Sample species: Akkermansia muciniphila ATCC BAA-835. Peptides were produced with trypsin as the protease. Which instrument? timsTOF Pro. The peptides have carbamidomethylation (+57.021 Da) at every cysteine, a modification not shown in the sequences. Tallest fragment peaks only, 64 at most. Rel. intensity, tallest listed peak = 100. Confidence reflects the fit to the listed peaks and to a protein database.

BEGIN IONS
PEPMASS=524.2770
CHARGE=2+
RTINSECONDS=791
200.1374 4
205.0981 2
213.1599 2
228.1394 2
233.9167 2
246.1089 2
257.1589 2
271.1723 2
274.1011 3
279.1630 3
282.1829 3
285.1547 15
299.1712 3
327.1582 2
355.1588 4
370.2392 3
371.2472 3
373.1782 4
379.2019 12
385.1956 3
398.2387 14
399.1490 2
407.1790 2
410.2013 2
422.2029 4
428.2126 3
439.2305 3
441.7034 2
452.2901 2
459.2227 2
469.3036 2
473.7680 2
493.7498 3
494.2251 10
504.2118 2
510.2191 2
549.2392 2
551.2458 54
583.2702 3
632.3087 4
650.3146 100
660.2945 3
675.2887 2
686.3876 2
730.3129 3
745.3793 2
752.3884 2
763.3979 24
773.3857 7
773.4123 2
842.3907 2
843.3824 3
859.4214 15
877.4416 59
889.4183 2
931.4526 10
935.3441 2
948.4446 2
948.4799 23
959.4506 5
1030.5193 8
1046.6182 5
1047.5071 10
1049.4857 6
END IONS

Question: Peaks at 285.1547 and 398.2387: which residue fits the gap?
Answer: The spacing comes out at 113.0840. That corresponds to leucine or isoleucine (L/I), residue mass 113.0841.

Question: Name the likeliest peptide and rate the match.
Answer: VANIVGDTMK
Match probability: 99%

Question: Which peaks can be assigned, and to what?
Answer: 650.3146 [y6] | 877.4416 [y8] | 551.2458 [y5] | 763.3979 [y7] | 948.4799 [y9] | 285.1547 [b3] | 398.2387 [b4] | 379.2019 [y3] | 931.4526 [y9-NH3] | 494.2251 [y4] | 632.3087 [y6-H2O] | 274.1011 [int. GDT] | 299.1712 [int. ANI] | 257.1589 [a3] | 213.1599 [int. IV] | 752.3884 [b8-H2O]

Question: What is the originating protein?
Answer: DNA topoisomerase (ATP-hydrolyzing) (Amuc_0128, B2ULS8), residues 48 to 57.

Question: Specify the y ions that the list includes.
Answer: y3, y4, y5, y6, y7, y8 and y9.

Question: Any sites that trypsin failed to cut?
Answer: No missed cleavages.

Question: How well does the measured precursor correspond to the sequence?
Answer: The m/z should be 524.2788 in theory, so the error is -3.4 ppm.